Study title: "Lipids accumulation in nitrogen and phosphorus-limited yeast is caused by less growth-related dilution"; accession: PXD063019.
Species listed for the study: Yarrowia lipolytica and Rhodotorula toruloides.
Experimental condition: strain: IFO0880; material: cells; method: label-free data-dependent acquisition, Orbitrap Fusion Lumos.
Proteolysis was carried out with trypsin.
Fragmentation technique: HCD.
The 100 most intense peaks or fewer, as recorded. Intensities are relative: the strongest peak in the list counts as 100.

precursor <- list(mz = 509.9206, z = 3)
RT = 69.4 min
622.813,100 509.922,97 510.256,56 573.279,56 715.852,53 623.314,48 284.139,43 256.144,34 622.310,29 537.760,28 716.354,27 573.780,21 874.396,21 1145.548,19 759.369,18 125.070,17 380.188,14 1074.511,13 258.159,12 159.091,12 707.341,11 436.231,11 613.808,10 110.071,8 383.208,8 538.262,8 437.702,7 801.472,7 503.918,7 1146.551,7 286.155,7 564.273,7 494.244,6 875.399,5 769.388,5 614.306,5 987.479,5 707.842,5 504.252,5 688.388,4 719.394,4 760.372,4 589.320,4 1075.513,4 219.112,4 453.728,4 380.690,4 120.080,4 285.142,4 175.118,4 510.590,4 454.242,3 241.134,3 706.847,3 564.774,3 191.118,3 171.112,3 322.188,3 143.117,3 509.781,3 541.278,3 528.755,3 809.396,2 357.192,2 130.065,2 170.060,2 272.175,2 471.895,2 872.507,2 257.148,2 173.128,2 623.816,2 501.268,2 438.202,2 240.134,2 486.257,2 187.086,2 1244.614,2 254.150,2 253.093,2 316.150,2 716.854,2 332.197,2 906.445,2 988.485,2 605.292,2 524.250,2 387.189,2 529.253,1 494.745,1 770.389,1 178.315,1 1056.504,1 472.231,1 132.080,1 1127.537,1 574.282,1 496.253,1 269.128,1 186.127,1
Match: PWVASIDHWNFR
Estimated probability: 0.99
Also possible: -
Formula: C73H98N20O17; Precursor error: -1.2 ppm; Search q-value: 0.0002; Neutral mass: 1526.740 Da; Order taken from the database: none
Ions assigned:
| m/z | ion |
|---|---|
| 110.071 | immonium H |
| 120.080 | immonium F |
| 143.117 | VA-CO internal |
| 159.091 | immonium W |
| 171.112 | VA internal |
| 175.118 | y(1) |
| 253.093 | DH internal |
| 256.144 | a(2) |
| 257.148 | a(2)+i |
| 258.159 | WV-CO internal |
| 284.139 | b(2) |
| 285.142 | b(2)+i |
| 286.155 | WV internal |
| 316.150 | SID internal |
| 322.188 | y(2) |
| 357.192 | WVA internal |
| 380.188 | y(5)(2+) |
| 380.690 | y(5)(2+)+i |
| 383.208 | b(3) |
| 387.189 | ASID internal |
| 436.231 | y(3) |
| 437.702 | y(6)(2+) |
| 438.202 | y(6)(2+)+i |
| 453.728 | b(8)(2+) |
| 454.242 | b(4) |
| 494.244 | y(7)(2+) |
| 494.745 | y(7)(2+)+i |
| 503.918 | prec-H2O(3+) |
| 504.252 | prec-H2O(3+)+i |
| 509.922 | prec(3+) |
| 510.256 | prec(3+)+i |
| 510.590 | prec(3+)+2i |
| 528.755 | y(8)-H2O(2+) |
| 529.253 | y(8)-H2O(2+)+i |
| 537.760 | y(8)(2+) |
| 538.262 | y(8)(2+)+i |
| 541.278 | b(5) |
| 564.273 | y(9)-H2O(2+) |
| 564.774 | y(9)-H2O(2+)+i |
| 573.279 | y(9)(2+) |
| 573.780 | y(9)(2+)+i |
| 574.282 | y(9)(2+)+2i |
| 613.808 | y(10)-H2O(2+) |
| 614.306 | y(10)-H2O(2+)+i |
| 622.310 | y(4) |
| 622.813 | y(10)(2+) |
| 623.314 | y(10)(2+)+i |
| 623.816 | y(10)(2+)+2i |
| 706.847 | y(11)-H2O(2+) |
| 707.341 | y(11)-NH3(2+) |
| 707.842 | y(11)-NH3(2+)+i |
| 715.852 | y(11)(2+) |
| 716.354 | y(11)(2+)+i |
| 716.854 | y(11)(2+)+2i |
| 759.369 | y(5) |
| 760.372 | y(5)+i |
| 769.388 | b(7) |
| 770.389 | b(7)+i |
| 874.396 | y(6) |
| 875.399 | y(6)+i |
| 906.445 | b(8) |
| 987.479 | y(7) |
| 988.485 | y(7)+i |
| 1056.504 | y(8)-H2O |
| 1074.511 | y(8) |
| 1075.513 | y(8)+i |
| 1127.537 | y(9)-H2O |
| 1145.548 | y(9) |
| 1146.551 | y(9)+i |
| 1244.614 | y(10) |